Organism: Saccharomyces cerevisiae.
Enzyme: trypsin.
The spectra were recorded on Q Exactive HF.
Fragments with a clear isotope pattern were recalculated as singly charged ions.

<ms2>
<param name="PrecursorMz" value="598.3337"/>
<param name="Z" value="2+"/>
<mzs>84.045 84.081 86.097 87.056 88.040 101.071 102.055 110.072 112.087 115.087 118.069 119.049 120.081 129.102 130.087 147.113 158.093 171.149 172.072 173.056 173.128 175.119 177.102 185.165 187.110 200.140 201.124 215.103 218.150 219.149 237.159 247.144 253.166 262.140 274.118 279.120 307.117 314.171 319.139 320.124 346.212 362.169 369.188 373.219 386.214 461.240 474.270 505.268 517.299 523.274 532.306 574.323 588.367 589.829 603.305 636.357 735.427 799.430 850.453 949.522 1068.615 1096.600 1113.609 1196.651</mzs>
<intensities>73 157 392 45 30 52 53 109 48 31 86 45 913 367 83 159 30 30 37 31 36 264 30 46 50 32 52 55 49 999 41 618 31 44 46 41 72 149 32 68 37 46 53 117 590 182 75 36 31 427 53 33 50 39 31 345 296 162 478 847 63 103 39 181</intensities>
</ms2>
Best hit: FVVDVLHPNR, 0.99
PTMs: none
Formula: C55H86N16O14
Calculated monoisotopic mass: 1194.6509 Da
Error: +1.6 ppm
Cleavages seen: 7 of 9
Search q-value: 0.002
Specificity: one end was not made by the enzyme
Order not fixed by the main ion series: F1-V2, P8-N9
Fragment annotation: 86.097 = imm(L/I) | 87.056 = imm(N) | 88.040 = imm(D) | 110.072 = imm(H) | 112.087 = imm(R-NH3) | 120.081 = imm(F) | 158.093 = y1-NH3 | 175.119 = y1 | 187.110 = internal-VD-CO | 215.103 = internal-VD | 219.149 = a2 | 247.144 = b2 | 314.171 = internal-VVD | 346.212 = b3 | 369.188 = y3-NH3 | 386.214 = y3 | 461.240 = b4 | 523.274 = y4 | 636.357 = y5 | 735.427 = y6 | 850.453 = y7 | 949.522 = y8